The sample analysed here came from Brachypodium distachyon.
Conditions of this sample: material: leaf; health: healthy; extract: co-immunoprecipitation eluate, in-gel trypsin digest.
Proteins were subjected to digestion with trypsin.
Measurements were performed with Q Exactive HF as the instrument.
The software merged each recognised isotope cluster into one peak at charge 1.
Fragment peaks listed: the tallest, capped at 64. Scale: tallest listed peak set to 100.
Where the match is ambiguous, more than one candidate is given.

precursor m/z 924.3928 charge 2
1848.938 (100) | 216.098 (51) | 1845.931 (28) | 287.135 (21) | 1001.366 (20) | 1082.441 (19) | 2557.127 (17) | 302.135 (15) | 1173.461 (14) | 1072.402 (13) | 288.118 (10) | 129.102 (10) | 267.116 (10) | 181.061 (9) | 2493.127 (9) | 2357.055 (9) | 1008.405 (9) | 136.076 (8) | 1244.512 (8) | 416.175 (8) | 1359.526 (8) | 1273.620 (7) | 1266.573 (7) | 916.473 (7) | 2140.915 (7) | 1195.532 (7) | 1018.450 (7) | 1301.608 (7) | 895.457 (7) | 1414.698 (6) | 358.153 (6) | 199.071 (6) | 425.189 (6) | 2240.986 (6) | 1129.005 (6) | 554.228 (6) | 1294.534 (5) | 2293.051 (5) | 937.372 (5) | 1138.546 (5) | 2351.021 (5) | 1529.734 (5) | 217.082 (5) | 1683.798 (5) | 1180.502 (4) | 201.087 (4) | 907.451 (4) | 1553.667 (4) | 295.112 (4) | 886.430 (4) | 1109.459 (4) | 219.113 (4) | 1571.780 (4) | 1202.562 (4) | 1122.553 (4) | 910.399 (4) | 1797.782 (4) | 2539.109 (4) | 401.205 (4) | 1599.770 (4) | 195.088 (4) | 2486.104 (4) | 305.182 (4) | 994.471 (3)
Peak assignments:
m/z 136.076: imm(Y)
m/z 267.116: a2
m/z 295.112: b2
m/z 305.182: y3
m/z 910.399: y9
m/z 1008.405: y10-NH3
m/z 1018.450: y11-CH4SO
m/z 1082.441: y11
m/z 1195.532: y12
m/z 1202.562: y13-CH4SO
m/z 1266.573: y13
m/z 1553.667: y16
Best match: YMSEAALGDANSDAM[+15.9949]KTG
Conf.: strong
Close rivals: none close
PTMs: oxidation on M15
Chemical formula: C74H118N20O31S2
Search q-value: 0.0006
Species: Brachypodium distachyon
Cleavage: one end was not made by the enzyme
Order taken from the database: Y1-M2, S3-A5, G8-D9, A10-M15, K16-G18